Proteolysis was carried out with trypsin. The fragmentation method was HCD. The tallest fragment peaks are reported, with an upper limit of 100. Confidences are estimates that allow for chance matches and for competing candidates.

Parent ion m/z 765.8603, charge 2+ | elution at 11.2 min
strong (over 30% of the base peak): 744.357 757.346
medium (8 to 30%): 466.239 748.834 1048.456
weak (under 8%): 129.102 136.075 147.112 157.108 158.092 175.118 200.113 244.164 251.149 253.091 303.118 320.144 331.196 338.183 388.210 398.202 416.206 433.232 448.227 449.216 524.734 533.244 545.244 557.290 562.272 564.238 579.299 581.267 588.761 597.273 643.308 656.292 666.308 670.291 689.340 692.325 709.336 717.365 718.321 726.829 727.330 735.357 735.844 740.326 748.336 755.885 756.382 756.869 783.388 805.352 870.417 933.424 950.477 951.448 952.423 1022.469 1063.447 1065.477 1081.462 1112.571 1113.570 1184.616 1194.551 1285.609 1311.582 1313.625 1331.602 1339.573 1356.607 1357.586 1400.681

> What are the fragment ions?
* 136.075 = Y immonium
* 157.108 = y1-H2O
* 158.092 = y1-NH3
* 175.118 = y1
* 200.113 = b1
* 251.149 = internal HL
* 253.091 = internal HD
* 320.144 = b2-NH3
* 338.183 = y2
* 398.202 = b6-H2O++
* 433.232 = b3-NH3
* 448.227 = y3-H2O
* 449.216 = y3-NH3
* 466.239 = y3
* 524.734 = b8-NH3++
* 533.244 = b8++
* 562.272 = b4-NH3
* 564.238 = y4-NH3
* 579.299 = b4
* 581.267 = y4
* 588.761 = b9-NH3++
* 597.273 = b9++
* 666.308 = y10++
* 670.291 = b10-NH3++
* 709.336 = b5-NH3
* 718.321 = y5
* 757.346 = p-NH3++
* 805.352 = y6
* 933.424 = b7-NH3
* 952.423 = y7
* 1048.456 = b8-NH3
* 1063.447 = y8-H2O
* 1065.477 = b8
* 1081.462 = y8
* 1194.551 = y9
* 1331.602 = y10
* 1339.573 = b10-NH3
* 1356.607 = b10

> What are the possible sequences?
  (+43.01)-RHLEFSHDQYR (99%)

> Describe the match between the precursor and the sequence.
The error is -4.1 ppm relative to the theoretical m/z of 765.8635.